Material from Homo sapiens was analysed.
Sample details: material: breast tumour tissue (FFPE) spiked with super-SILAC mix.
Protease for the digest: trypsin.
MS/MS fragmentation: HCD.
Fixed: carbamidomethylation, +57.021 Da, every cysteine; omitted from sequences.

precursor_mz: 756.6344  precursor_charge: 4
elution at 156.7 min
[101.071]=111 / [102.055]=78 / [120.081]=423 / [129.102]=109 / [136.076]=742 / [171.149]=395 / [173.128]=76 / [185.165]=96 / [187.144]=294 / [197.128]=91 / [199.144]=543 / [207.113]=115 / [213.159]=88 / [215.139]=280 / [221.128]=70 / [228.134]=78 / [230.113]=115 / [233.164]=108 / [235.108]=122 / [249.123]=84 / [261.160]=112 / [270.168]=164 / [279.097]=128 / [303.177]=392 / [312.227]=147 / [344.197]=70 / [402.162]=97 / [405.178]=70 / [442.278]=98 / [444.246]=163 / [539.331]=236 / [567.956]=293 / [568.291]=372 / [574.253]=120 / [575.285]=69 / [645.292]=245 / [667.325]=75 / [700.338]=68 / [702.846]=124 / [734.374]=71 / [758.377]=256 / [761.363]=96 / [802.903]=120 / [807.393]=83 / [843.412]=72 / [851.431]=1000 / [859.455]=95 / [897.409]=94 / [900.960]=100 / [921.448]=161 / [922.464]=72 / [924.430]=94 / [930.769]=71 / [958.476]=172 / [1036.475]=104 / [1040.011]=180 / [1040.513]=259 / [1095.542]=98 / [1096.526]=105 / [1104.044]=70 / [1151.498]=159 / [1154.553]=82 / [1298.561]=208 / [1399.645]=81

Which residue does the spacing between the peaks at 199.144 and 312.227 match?
Observed 113.083, residue mass 113.084, matched to leucine or isoleucine (L/I).

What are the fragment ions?
303.177 y2+ +QR, 1095.542 y9+, 667.325 y11++ +TH, 702.846 y12++ +A, 802.903 y14++ +SL, 851.431 y15++ +P, 567.956 y15+++, 900.960 y16++ +V, 958.476 y17++ +D, 1040.011 y18++ +Y, 1104.044 y19++ +Q, 1154.553 y20++ +T, 199.144 b2+ +VV, 312.227 b3+ +I, 171.149 a2+, 185.165 int. VI-CO, 197.128 int. VP, 207.113 int. AY-CO, 213.159 int. VI, 230.113 int. QT, 233.164 int. IF-CO, 235.108 int. AY, 261.160 int. IF, 279.097 int. YD, 405.178 int. FEQ, 101.071 immonium Q, 102.055 immonium E, 120.081 immonium F, 136.076 immonium Y, 568.291 y15+++ M+1, 1040.513 y18++ M+1

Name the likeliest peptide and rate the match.
* VVIFEQTQYDVPSLATHSAYLKDDQR (99%)

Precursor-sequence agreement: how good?
Error +1.6 ppm vs. calculated m/z 756.6332.

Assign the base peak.
Assignment for m/z 851.431: y15++, i.e. the last 15 residues (PSLATHSAYLKDDQR), charge 2+.

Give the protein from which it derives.
Grainyhead-like protein 2 homolog (GRHL2, Q6ISB3), residues 184 to 209.

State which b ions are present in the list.
b2 and b3.